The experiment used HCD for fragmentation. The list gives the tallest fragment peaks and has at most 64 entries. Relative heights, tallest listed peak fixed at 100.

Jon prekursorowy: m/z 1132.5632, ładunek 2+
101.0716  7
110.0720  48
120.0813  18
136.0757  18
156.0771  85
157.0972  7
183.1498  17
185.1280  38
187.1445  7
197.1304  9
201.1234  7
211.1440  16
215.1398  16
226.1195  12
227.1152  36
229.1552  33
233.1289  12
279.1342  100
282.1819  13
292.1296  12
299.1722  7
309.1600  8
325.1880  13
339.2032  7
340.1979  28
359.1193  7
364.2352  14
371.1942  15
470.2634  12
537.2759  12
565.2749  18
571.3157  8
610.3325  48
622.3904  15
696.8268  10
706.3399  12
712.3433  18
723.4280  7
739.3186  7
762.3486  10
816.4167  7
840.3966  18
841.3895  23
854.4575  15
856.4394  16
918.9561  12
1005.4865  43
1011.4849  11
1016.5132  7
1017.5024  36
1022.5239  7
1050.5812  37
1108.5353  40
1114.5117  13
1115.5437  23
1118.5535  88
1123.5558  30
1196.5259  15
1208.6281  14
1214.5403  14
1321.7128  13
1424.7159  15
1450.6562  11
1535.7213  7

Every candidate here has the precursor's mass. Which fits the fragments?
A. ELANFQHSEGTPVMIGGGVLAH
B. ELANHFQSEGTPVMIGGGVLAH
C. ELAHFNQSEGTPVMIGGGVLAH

Best fit: B

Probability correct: 99%
Fragment ions:
y1 156.0771
y2 227.1152
y3 340.1979
y7 610.3325
y8 723.4280
y9 854.4575
y11 1050.5812
y13 1208.6281
y15 1424.7159
y18(2+) 918.9561
y20(2+) 1011.4849
b5 565.2749
b6 712.3433
b7 840.3966
b11 1214.5403
b11-18 1196.5259
b13-18(2+) 696.8268
b14-18(2+) 762.3486
a2 215.1398
a5 537.2759
parent-18(2+) 1123.5558
int. GV 157.0972
int. LA 185.1280
int. PV 197.1304
int. LAN 299.1722
immonium Q 101.0716
immonium H 110.0720
immonium F 120.0813